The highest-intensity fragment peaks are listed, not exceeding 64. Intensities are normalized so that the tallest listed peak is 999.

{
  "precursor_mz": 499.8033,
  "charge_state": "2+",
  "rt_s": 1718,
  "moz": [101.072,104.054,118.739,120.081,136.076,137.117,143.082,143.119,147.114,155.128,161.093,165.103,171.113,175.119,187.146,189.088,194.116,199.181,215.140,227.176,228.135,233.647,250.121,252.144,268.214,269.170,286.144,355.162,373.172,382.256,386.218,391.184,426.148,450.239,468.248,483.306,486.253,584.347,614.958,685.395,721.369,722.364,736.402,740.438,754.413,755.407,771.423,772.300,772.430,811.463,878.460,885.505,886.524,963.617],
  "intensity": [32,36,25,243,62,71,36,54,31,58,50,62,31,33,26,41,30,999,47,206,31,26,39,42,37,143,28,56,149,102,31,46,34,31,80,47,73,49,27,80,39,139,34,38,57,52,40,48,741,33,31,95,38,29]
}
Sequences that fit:
1. IISTTTLNK[Label:13C(6)15N(2)], probability 99%
Modifications: a heavy SILAC label on K9
Chemical formula: C37[13C]6H79N9[15N]2O15
Bonds covered: 8 of 8
From protein: Keratin, type II cytoskeletal 4 (KRT4, P19013)
Assignments: 155.13 = y1+ | 269.17 = y2+ | 382.26 = y3+ | 483.31 = y4+ | 584.35 = y5+ | 685.40 = y6+ | 772.43 = y7+ | 885.51 = y8+ | 227.18 = b2+ | 137.12 = y1-H2O+ | 252.14 = y2-NH3+ | 754.41 = y7-H2O+ | 755.41 = y7-NH3+ | 199.18 = a2+ | 161.09 = int. ST-CO | 187.15 = int. TL-CO | 189.09 = int. ST | 215.14 = int. TL | 228.14 = int. LN | 391.18 = int. STTT

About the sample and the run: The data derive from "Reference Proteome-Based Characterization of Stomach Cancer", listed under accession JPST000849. The sample was obtained from Homo sapiens. Sample details: strain: MKN-74; material: cells; health: stomach cancer; fraction: fraction 7. The protein sample was treated with trypsin for digestion. How were the spectra acquired? On Q Exactive, using HCD.